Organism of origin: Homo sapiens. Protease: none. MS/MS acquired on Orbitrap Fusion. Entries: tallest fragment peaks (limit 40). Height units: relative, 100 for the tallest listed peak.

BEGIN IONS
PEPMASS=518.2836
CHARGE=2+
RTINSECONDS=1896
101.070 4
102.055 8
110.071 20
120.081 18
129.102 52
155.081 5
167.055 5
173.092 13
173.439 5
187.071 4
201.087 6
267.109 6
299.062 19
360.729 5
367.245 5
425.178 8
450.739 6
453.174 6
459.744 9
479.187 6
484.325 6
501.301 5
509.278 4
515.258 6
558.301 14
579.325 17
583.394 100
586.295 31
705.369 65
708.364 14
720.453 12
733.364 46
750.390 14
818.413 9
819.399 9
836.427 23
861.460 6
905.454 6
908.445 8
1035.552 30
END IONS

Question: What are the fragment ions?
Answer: y5+ at 583.394 | y6+ at 720.453 | y6++ at 360.729 | b2+ at 187.071 | b4+ at 453.174 | b8++ at 459.744 | b8-H2O++ at 450.739 | a4+ at 425.178 | precursor-H2O++ at 509.278 | int PIR at 367.245 | E immonium at 102.055 | H immonium at 110.071

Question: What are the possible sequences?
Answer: GEEHPIRVV 99%

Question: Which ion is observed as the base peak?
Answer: The ion at m/z 583.394 is y5+, corresponding to the last 5 residues (PIRVV), charge 1+.

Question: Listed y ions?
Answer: y5 and y6.

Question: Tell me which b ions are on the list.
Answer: b2, b4 and b8.